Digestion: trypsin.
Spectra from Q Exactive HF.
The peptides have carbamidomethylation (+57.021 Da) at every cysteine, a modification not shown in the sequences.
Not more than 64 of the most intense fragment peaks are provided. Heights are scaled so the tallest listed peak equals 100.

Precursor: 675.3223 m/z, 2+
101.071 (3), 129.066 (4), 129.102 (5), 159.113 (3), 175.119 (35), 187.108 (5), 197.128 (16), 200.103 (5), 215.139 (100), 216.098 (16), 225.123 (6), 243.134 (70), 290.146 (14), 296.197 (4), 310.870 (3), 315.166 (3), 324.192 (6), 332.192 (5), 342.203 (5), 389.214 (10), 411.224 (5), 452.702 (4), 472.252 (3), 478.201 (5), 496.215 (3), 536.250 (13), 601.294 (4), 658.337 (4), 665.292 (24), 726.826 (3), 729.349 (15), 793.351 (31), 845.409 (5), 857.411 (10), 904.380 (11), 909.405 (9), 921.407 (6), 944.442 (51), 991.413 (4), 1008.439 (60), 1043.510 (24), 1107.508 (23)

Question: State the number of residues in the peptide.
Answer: Residue count: 11.

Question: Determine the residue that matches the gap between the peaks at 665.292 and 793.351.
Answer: Here the gap is 128.059, a match for glutamine (Q) with its residue mass of 128.059.

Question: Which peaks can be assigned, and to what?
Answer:
175.12: y1
290.15: y2
389.21: y3
536.25: y4
665.29: y5
793.35: y6
921.41: y7
1008.44: y8
1107.51: y9
243.13: b2
342.20: b3
472.25: y4-CH4SO
601.29: y5-CH4SO
729.35: y6-CH4SO
857.41: y7-CH4SO
904.38: y7-NH3
944.44: y8-CH4SO
991.41: y8-NH3
496.22: y8-NH3²⁺
1043.51: y9-CH4SO
225.12: b2-H2O
324.19: b3-H2O
411.22: b4-H2O
215.14: a2
159.11: internal-VS-CO
187.11: internal-VS
216.10: internal-SQ
315.17: internal-VSQ
101.07: imm Q

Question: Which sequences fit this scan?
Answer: EIVSQQEM[Oxidation]VDR
Estimated confidence: firm

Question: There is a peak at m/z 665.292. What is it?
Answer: Assignment for m/z 665.292: y5, i.e. the last 5 residues (EMVDR), charge 1+.

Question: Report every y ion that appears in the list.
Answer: y1, y2, y3, y4, y5, y6, y7, y8 and y9.